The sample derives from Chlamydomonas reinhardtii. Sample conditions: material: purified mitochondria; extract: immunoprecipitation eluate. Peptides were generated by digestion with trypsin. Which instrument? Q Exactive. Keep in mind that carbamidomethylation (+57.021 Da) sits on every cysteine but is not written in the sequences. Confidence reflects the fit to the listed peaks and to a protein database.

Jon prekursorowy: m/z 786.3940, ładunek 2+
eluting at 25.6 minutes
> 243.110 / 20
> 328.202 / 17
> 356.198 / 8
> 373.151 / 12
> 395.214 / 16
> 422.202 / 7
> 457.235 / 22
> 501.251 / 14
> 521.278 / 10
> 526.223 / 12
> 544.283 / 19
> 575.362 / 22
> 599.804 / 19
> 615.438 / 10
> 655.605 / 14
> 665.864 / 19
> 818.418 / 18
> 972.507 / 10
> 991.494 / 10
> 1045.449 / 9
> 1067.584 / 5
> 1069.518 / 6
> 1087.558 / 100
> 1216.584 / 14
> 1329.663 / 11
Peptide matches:
1. GNALEPATYTEHLR | fairly confident
Mods: none
Formula: C68H106N20O23
Calculated monoisotopic mass: 1570.7740 Da
Precursor mass error: -0.3 ppm
Backbone bonds with an ion: 4 of 13
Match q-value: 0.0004
Taxon: Chlamydomonas reinhardtii
Peak assignments: {"y9": 1087.558, "b3": 243.110, "y10-H2O^2+": 599.804, "y9^2+": 544.283, "y6": 818.418, "a4": 328.202, "b4": 356.198}